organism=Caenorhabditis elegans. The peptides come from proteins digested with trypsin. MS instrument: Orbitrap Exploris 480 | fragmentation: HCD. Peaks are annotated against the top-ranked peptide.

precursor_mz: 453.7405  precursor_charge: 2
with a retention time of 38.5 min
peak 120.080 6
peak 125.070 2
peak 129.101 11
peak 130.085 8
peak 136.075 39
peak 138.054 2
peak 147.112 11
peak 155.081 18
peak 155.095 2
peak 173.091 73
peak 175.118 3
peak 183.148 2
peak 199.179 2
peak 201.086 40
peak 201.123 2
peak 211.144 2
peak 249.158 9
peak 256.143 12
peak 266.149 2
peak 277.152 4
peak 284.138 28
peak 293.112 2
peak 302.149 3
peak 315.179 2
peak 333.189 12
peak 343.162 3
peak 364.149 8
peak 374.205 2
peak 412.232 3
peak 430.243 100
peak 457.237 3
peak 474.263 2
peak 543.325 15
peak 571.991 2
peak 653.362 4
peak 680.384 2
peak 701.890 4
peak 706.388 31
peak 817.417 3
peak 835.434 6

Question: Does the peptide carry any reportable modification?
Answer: No reportable modification.

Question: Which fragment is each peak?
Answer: 147.112 is y1, 333.189 is y2, 430.243 is y3, 543.325 is y4, 706.388 is y5, 835.434 is y6, 201.086 is b2, 364.149 is b3, 129.101 is y1-18, 130.085 is y1-17, 315.179 is y2-18, 412.232 is y3-18, 817.417 is y6-18, 173.091 is a2, 183.148 is internal-LP-28, 211.144 is internal-LP, 249.158 is internal-YL-28, 256.143 is internal-PW-28, 277.152 is internal-YL, 284.138 is internal-PW, 293.112 is internal-EY, 374.205 is internal-YLP, 136.075 is Imm-Y

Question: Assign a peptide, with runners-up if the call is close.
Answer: AEYLPWK
Match confidence: 99%
Alternative assignments: none